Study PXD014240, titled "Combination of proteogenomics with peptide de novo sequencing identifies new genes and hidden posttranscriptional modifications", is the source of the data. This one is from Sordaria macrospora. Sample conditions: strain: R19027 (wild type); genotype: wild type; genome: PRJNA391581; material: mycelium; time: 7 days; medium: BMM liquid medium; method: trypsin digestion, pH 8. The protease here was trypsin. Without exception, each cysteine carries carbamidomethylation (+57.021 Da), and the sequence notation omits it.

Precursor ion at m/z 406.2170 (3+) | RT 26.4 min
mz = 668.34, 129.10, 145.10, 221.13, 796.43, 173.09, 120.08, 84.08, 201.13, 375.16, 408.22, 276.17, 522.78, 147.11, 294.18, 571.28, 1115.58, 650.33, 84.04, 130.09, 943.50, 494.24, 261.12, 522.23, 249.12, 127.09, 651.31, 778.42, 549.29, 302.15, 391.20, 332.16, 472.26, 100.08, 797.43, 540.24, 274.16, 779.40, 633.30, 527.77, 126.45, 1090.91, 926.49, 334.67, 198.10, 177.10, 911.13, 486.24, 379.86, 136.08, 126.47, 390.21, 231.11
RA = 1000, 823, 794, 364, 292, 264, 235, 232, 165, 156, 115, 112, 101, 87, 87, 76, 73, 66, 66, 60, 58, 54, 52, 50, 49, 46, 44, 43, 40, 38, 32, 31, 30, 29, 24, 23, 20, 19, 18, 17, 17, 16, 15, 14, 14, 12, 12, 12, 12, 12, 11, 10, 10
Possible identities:
1. TATFKPYNFK (0.99)
Formula: C59H85N13O15
Calculated mass: 1215.6288 Da
Error: +0.3 ppm
Explained intensity: 87%
Protein: Phenylalanine--tRNA ligase alpha subunit (SMACR_09396, A0A8S8ZH54)
Position in protein: 210-219
Species: Sordaria macrospora
Peak identities: imm(K-NH3) (84.08) | imm(F) (120.08) | y1-H2O (129.10) | y1-NH3 (130.09) | imm(Y) (136.08) | a2 (145.10) | y1 (147.11) | b2 (173.09) | TF-CO internal (221.13) | TF-H2O internal (231.11) | TF internal (249.12) | PY internal (261.12) | y2-H2O (276.17) | y2 (294.18) | y5^2+ (334.67) | PYN internal (375.16) | y6-NH3^2+ (390.21) | y3-NH3 (391.20) | y3 (408.22) | y7^2+ (472.26) | PYNF internal (522.23) | y8^2+ (522.78) | y9-H2O^2+ (549.29) | y4 (571.28) | y5-NH3 (651.31) | y5 (668.34) | y6-NH3 (779.40) | y6 (796.43) | y7 (943.50) | y9 (1115.58)